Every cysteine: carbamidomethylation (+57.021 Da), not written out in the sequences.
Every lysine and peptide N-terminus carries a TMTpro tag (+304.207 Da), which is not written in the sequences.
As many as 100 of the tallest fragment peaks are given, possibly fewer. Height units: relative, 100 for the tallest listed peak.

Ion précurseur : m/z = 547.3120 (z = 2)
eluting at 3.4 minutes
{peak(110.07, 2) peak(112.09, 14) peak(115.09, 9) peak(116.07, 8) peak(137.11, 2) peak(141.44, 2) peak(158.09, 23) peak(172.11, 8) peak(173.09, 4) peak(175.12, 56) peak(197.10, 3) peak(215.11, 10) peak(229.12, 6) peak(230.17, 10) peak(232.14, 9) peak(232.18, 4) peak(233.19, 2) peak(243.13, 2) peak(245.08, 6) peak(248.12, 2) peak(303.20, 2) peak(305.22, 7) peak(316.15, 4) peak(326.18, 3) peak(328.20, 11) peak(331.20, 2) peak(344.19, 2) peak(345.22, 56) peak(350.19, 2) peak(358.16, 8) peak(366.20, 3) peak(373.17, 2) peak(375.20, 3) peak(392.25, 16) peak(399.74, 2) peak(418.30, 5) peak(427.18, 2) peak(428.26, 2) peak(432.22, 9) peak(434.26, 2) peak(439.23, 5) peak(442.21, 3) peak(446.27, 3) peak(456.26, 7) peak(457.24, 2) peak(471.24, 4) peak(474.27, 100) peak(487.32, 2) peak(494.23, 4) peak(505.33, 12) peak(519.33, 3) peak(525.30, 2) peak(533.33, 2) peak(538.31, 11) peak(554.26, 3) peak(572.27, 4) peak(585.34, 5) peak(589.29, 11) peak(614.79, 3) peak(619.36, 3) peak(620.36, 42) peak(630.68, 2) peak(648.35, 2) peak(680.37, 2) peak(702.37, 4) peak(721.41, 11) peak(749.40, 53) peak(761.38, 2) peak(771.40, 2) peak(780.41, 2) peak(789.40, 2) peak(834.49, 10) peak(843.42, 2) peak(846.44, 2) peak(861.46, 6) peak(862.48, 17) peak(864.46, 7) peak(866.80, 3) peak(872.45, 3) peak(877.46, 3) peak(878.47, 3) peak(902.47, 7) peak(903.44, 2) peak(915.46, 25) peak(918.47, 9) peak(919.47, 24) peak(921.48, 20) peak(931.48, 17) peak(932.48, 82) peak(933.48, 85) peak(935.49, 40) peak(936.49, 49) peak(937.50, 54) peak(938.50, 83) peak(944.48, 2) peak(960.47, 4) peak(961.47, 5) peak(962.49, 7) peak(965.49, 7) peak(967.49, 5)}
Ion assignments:
175.12 → y1 +R
232.14 → y2 +G
345.22 → y3 +L
474.27 → y4 +E
589.29 → y5 +D
702.37 → y6 +L
392.25 → b1 +S
505.33 → b2 +L
620.36 → b3 +D
749.40 → b4 +E
862.48 → b5 +L
158.09 → y1-NH3
215.11 → y2-NH3
328.20 → y3-NH3
456.26 → y4-H2O
457.24 → y4-NH3
572.27 → y5-NH3
487.32 → b2-H2O
721.41 → a4
834.49 → a5
538.31 → precursor-H2O++
358.16 → int(LDE)
471.24 → int(LDEL)
112.09 → Imm-R-NH3
305.22 → intact tag
Peptide: SLDELGR (confident)
Modified residues: only the fixed ones
Molecular formula: C40[13C]7H81N11[15N]2O16
Calculated mass: 1092.6100 Da
Cleavages seen: 6 of 6
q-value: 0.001
Protein's organism: Homo sapiens
Termini: one end was not made by the enzyme
Stretches of unproven order: none

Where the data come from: The sample derives from Homo sapiens. Sample conditions: run type: fraction series; material: spinal cord tissue; extract: high-pH reversed-phase peptide fraction; fraction: 56. The protein sample was treated with trypsin for digestion. Instrument used: Orbitrap Astral. Fragmentation used: HCD.